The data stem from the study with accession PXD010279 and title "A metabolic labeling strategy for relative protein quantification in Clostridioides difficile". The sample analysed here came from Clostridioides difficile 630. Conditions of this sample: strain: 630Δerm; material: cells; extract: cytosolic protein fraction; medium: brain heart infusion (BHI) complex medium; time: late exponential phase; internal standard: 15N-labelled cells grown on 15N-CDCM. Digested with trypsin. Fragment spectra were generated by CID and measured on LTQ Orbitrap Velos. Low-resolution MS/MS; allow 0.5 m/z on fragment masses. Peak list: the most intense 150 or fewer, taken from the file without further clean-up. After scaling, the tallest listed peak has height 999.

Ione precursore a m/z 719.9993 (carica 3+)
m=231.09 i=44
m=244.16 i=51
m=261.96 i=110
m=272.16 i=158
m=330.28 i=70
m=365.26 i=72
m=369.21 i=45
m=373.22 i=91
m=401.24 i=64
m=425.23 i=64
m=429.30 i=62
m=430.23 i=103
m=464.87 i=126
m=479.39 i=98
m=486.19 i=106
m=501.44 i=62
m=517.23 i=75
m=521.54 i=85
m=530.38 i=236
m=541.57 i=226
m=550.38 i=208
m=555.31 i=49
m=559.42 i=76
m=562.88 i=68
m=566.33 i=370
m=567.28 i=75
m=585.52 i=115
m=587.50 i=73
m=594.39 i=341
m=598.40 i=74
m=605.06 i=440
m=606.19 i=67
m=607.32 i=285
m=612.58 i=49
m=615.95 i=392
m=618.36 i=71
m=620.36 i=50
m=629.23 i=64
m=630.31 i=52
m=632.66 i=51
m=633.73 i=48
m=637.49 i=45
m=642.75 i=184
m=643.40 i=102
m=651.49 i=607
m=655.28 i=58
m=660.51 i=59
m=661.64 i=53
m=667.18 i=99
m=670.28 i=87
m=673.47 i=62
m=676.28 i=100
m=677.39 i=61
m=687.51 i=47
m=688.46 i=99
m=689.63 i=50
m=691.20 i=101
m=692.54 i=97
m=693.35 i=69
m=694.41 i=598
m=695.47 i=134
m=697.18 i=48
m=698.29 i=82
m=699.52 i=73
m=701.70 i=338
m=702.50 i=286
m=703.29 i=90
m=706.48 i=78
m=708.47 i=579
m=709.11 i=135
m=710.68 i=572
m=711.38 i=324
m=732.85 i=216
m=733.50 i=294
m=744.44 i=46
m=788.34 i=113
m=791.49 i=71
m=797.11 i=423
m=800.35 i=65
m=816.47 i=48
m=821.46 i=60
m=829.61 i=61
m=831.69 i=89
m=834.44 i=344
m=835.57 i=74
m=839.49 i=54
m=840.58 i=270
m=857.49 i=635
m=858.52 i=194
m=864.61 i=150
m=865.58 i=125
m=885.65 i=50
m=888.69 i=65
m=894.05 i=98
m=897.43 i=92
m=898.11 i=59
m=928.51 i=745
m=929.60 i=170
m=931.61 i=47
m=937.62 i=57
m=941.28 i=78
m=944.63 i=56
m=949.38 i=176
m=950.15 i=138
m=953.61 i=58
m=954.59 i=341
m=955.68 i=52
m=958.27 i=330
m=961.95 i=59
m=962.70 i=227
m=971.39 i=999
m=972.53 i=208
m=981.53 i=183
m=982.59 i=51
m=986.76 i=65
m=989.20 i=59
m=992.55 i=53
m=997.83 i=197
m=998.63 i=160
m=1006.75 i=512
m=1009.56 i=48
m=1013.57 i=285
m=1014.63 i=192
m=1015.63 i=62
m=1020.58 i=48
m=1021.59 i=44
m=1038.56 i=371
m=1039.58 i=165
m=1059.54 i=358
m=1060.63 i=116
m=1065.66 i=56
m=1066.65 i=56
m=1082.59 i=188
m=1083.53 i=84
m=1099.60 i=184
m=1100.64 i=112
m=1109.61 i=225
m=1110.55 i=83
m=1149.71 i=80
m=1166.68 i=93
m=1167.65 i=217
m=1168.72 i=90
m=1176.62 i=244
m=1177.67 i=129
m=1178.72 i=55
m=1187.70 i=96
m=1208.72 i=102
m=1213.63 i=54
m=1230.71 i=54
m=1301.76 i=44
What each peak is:
mz,ion
365.26,y3
479.39,y4
566.33,y5
694.41,y6
1099.60,y9
550.38,y9 2+
1230.71,y10
615.95,y10 2+
894.05,y15 2+
958.27,y16 2+
244.16,b2
744.44,b6
928.51,b8
464.87,b8 2+
1059.54,b9
530.38,b9 2+
1187.70,b10
594.39,b10 2+
732.85,b12 2+
797.11,b13 2+
840.58,b14 2+
897.43,b15 2+
1006.75,b17 2+
1082.59,y9-NH3
585.52,b10-H2O 2+
651.49,y11 2+ or b11 2+
857.49,y7 or b7
971.39,y8 or b16 2+
567.28,y5 isotope
695.47,y6 isotope
929.60,b8 isotope
1060.63,b9 isotope
1083.53,y9-NH3 isotope
1100.64,y9 isotope
Proposed peptide: DQQEKDLAMQNYQSNFAK - near certain, 99%
PTMs: none; Molecular formula: C91H140N26O33S; Monoisotopic mass: 2156.9797 Da; Error: -1.7 ppm; Explained intensity: 40%; Taxon: Clostridioides difficile